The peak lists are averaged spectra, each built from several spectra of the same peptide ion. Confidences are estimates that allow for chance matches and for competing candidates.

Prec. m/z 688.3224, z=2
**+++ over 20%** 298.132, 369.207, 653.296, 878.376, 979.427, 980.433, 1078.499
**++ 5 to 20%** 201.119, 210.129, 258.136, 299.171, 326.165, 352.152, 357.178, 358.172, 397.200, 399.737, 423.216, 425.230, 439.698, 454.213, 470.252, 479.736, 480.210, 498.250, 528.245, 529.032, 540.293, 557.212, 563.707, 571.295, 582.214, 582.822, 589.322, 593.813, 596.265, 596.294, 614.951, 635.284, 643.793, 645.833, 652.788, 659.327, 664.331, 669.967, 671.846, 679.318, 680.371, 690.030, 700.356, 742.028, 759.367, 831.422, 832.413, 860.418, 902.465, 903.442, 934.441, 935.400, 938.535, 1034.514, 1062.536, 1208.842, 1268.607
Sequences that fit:
- APEVTPDNEFEK [0.90]
Modifications: none
Elemental formula: C60H90N14O23
Cleavages seen: 5 of 11
Order not shown by the fragments: P2-E3, P6-E9, F10-K12
Annotation: 258.136: y2-H2O; 298.132: b3; 326.165: internal-PEV; 369.207: a4; 397.200: b4; 423.216: y3; 439.698: y7++; 470.252: a5; 498.250: b5; 643.793: y11-H2O++; 652.788: y11++; 679.318: precursor-H2O++; 878.376: y7; 935.400: b9-H2O; 979.427: y8; 1078.499: y9

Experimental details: The analysed material came from Zea mays. The fragmentation method was CID.